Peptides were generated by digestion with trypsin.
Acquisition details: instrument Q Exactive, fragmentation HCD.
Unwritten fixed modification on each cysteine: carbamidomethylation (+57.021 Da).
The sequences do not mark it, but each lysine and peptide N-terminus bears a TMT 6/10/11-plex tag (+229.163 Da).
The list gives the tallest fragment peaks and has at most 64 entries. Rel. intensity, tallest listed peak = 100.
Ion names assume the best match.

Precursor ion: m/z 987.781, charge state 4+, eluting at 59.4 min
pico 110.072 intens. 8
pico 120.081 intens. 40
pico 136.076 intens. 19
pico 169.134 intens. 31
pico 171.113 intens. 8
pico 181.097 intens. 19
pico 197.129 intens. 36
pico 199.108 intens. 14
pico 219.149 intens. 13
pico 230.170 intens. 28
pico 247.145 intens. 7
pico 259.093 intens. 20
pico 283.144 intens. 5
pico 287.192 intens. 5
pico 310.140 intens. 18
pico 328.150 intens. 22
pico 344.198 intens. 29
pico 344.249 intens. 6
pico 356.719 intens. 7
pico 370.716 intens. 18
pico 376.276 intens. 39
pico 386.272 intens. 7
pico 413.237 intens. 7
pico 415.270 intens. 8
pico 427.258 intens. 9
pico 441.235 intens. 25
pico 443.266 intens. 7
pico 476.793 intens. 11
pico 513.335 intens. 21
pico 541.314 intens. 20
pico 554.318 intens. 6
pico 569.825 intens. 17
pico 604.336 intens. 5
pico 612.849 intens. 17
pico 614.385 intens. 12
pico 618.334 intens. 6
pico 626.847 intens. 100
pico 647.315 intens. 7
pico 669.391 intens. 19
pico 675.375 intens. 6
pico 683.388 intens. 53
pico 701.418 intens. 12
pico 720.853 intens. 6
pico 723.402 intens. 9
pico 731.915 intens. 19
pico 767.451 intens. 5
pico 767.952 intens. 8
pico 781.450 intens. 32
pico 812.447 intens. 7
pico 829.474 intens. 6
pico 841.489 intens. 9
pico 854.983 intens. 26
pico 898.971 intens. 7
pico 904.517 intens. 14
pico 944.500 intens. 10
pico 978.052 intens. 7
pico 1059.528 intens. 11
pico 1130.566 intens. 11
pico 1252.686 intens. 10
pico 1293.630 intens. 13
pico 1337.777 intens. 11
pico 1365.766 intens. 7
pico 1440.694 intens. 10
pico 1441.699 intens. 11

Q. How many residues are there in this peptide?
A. 30 amino acid residues.

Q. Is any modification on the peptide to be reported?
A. None.

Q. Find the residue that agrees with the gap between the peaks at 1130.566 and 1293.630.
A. Gap of 163.064 observed, consistent with residue mass 163.063 for tyrosine (Y).

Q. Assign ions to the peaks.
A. 110.07 Imm-H | 120.08 Imm-F | 136.08 Imm-Y | 169.13 internal-PV-CO | 171.11 internal-PT-CO | 181.10 internal-PT-H2O | 197.13 internal-PV | 199.11 internal-PT | 219.15 internal-VF-CO | 230.17 cleaved tag | 247.15 internal-VF | 310.14 internal-PTE-H2O | 328.15 internal-PTE | 344.20 internal-PVF | 370.72 b(4)^2 | 376.28 y(1) | 386.27 b(1) | 427.26 b(5)^2 | 441.24 internal-PTEL | 443.27 internal-PVFV | 476.79 b(6)^2 | 513.34 y(2) | 541.31 b(7)^2 | 554.32 internal-PTELI | 569.83 b(8)^2 | 614.39 y(3) | 618.33 b(9)-NH3^2 | 626.85 b(9)^2 | 647.32 y(9)^2 | 683.39 b(10)^2 | 701.42 y(4) | 720.85 y(10)^2 | 723.40 b(4)-NH3 | 731.92 b(11)^2 | 781.45 b(12)^2 | 812.45 y(5)-NH3 | 829.47 y(5) | 854.98 b(13)^2 | 904.52 b(14)^2 | 944.50 y(6) | 978.05 b(15)^2 | 1059.53 y(7) | 1130.57 y(8) | 1252.69 b(9) | 1293.63 y(9) | 1337.78 a(10) | 1365.77 b(10) | 1440.69 y(10) | 1441.70 y(10)+i

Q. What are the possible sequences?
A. RQPELVEGNLPVFVFPTELIFYADDQSTHK
Confidence: almost certain
Next best: none found

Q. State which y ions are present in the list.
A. y1, y2, y3, y4, y5, y6, y7, y8, y9 and y10.

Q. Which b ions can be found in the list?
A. b1, b4, b5, b6, b7, b8, b9, b10, b11, b12, b13, b14 and b15.